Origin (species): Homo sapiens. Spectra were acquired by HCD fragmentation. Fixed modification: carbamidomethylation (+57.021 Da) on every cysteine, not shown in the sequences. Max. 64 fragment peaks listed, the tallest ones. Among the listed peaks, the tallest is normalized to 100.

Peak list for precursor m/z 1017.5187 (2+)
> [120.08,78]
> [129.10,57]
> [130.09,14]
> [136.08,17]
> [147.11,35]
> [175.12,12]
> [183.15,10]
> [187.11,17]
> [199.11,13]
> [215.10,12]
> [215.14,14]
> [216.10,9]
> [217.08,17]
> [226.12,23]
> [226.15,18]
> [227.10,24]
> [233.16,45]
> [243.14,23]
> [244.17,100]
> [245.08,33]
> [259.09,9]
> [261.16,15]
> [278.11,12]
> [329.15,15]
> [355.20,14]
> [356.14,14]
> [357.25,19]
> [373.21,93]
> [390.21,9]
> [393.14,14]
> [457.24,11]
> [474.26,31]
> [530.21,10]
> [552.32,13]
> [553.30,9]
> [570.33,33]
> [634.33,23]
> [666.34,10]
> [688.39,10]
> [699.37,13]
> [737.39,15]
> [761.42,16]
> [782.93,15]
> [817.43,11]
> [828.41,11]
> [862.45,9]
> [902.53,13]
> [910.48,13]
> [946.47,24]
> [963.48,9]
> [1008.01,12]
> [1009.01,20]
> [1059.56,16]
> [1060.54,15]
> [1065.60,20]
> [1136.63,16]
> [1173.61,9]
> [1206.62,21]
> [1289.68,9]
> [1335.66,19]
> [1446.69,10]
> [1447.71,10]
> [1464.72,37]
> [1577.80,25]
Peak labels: 147.11 is y1, 373.21 is y3, 474.26 is y4, 688.39 is y6, 817.43 is y7, 946.47 is y8, 1059.56 is y9, 1206.62 is y10, 1335.66 is y11, 1464.72 is y12, 1577.80 is y13, 910.48 is y15++, 215.10 is b2, 329.15 is b3, 457.24 is b4, 570.33 is b5, 699.37 is b6, 828.41 is b7, 1447.71 is b12, 129.10 is y1-H2O, 130.09 is y1-NH3, 355.20 is y3-H2O, 1446.69 is y12-H2O, 552.32 is b5-H2O, 553.30 is b5-NH3, 187.11 is a2, 1009.01 is prec-NH3++, 199.11 is internal TP, 215.14 is internal TL, 227.10 is internal PE, 233.16 is internal FL-CO, 243.14 is internal NK, 259.09 is internal EE, 261.16 is internal FL, 120.08 is F immonium
Call: DVNKIEEFLEETLTPEK
P(correct): 98%
PTMs: none; Precursor mass error: +1.2 ppm; Explained intensity: 62%; From protein: Chloride intracellular channel protein 5 (CLIC5, Q9NZA1); Protein positions: 243-259; Precursor neutral mass: 2033.023 Da; Order not shown by the fragments: D1-V2, P15-E16